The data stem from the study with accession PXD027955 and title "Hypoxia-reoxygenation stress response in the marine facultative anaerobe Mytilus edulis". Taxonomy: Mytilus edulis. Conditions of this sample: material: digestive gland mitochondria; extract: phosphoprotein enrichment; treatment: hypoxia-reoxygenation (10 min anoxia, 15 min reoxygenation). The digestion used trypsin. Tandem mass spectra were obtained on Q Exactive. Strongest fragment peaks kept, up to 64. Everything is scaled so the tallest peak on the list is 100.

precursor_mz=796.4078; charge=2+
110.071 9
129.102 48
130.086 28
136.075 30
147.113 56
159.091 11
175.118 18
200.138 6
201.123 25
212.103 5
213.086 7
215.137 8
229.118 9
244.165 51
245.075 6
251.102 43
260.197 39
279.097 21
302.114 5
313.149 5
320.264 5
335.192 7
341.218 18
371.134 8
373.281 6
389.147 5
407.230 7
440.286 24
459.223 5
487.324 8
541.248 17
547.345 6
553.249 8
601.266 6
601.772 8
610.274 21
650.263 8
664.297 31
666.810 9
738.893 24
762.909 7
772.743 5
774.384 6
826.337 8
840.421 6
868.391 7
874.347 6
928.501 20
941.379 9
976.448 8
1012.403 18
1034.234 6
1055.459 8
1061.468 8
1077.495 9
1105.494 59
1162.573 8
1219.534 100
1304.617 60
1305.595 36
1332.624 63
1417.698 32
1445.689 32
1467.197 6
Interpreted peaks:
129.102: y1-H2O
130.086: y1-NH3
136.075: immonium Y
147.113: y1
212.103: int PN
251.102: a2
260.197: y2
279.097: b2
313.149: int PNT
341.218: int NLL
373.281: y3
407.230: y7-H2O^2
487.324: y4
553.249: b9^2
601.266: b10-H2O^2
601.772: b10-H2O^2 13C
610.274: b10^2
666.810: b11^2
738.893: y12^2
928.501: y8
976.448: b8
1077.495: a9
1105.494: b9
1219.534: b10
1304.617: a11
1332.624: b11
1417.698: a12
1445.689: b12
Leading candidate: DYTQRPNTENLLK (99%)
Modified residues: none
Monoisotopic mass: 1590.8002 Da
Precursor error: +0.5 ppm
Explained intensity: 65%
Backbone bonds with an ion: 8 of 12
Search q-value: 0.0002
Protein match: non-specific serine/threonine protein kinase (MEDL_68172, A0A8S3VGS3)
Position in protein: 271-283
Taxon: Mytilus edulis